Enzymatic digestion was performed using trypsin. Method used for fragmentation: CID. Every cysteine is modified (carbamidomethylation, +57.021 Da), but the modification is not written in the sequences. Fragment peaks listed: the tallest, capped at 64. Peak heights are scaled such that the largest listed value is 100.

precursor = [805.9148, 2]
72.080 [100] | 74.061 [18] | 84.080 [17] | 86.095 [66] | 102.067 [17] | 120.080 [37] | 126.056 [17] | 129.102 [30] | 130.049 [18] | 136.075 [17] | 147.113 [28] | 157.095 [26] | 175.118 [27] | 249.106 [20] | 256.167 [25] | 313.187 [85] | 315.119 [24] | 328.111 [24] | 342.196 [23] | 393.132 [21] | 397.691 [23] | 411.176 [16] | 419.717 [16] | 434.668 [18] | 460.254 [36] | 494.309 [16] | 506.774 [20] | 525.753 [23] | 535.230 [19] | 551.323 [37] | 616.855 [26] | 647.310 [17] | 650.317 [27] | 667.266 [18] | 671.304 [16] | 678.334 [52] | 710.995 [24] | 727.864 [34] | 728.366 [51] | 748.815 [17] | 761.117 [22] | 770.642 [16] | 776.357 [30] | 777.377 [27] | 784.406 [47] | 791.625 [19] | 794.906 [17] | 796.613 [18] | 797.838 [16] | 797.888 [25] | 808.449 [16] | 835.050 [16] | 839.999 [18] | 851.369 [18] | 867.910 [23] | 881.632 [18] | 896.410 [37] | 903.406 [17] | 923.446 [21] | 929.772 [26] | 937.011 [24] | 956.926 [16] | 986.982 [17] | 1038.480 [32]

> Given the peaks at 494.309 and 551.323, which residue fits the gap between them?
Spacing 57.014 -> glycine (G), residue mass 57.021.

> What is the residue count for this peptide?
It contains 14 residues.

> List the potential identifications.
  (carb)-LVGFLDDEQGPIHK - 90%

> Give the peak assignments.
- imm(V), 72.080
- imm(K-17), 84.080
- imm(L/I), 86.095
- imm(F), 120.080
- a1, 129.102
- y1, 147.113
- b1, 157.095
- b2, 256.167
- b3, 313.187
- b4, 460.254
- y4, 494.309
- y5, 551.323
- y12^2+, 678.334
- y13^2+, 727.864
- y13^2+ M+1, 728.366
- y8, 923.446
- y9, 1038.480

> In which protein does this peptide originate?
Respiratory nitrate reductase subunit beta (narH, I3R9M8), residues 239 to 252.

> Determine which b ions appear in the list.
b1, b2, b3 and b4.